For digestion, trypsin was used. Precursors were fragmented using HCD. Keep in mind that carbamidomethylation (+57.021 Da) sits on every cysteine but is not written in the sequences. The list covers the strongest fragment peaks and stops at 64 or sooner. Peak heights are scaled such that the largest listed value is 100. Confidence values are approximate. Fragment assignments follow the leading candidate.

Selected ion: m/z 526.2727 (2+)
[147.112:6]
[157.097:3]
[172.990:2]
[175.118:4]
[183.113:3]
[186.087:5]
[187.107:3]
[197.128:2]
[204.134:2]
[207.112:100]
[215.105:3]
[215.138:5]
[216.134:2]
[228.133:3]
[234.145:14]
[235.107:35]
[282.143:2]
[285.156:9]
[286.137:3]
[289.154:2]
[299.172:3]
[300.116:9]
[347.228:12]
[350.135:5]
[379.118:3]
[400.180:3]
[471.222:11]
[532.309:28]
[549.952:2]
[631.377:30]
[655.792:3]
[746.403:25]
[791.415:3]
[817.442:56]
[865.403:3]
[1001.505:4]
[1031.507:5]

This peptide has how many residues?
Residue count: 10.

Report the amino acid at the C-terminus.
Lysine [K].

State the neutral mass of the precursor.
1050.531 Da, the result of (m/z minus 1.00728) times 2.

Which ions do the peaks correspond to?
147.112 (y1); 157.097 (int VG); 186.087 (int GQ); 187.107 (int DV-28); 207.112 (a2); 215.105 (int DV); 216.134 (y2-18); 234.145 (y2); 235.107 (b2); 285.156 (int VGQ); 286.137 (int ADV); 299.172 (int GQI); 347.228 (y3); 350.135 (int YAD); 400.180 (int DVGQ); 532.309 (y5); 631.377 (y6); 746.403 (y7); 817.442 (y8)

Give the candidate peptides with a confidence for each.
- AYADVGQISK (99%)

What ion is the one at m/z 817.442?
The annotation at m/z 817.442 is y8, which stands for the last 8 residues (ADVGQISK), charge 1+.

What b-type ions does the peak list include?
b2.

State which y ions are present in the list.
y1, y2, y3, y5, y6, y7 and y8.

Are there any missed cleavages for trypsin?
Count: 0.